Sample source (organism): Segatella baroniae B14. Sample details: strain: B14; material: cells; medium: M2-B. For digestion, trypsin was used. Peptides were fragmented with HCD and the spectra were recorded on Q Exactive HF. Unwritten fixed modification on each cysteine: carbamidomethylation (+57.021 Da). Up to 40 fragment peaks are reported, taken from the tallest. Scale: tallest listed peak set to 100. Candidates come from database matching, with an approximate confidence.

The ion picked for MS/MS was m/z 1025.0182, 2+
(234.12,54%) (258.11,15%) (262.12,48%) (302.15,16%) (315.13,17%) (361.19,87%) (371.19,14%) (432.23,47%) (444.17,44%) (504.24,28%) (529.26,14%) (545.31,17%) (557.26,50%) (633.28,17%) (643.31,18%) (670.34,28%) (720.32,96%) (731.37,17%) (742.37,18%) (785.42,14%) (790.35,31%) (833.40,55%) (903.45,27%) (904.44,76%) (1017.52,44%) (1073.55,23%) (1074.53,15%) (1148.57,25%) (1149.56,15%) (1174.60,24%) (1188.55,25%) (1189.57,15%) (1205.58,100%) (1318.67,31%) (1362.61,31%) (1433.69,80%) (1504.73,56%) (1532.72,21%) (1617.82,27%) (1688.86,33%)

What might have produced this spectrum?
NFVALADLGMLAISENNEK 0.99

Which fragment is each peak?
1205.58 [y11], 720.32 [y6], 361.19 [b3], 1433.69 [y13], 904.44 [y8], 1504.73 [y14], 833.40 [y7], 234.12 [a2], 262.12 [b2], 432.23 [b4], 1017.52 [y9], 1688.86 [y16], 1318.67 [y12], 504.24 [y4], 1617.82 [y15], 1188.55 [y11-NH3], 1148.57 [y10], 731.37 [b7], 545.31 [b5], 633.28 [y5], 371.19 [internal ALAD]

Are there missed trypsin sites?
None.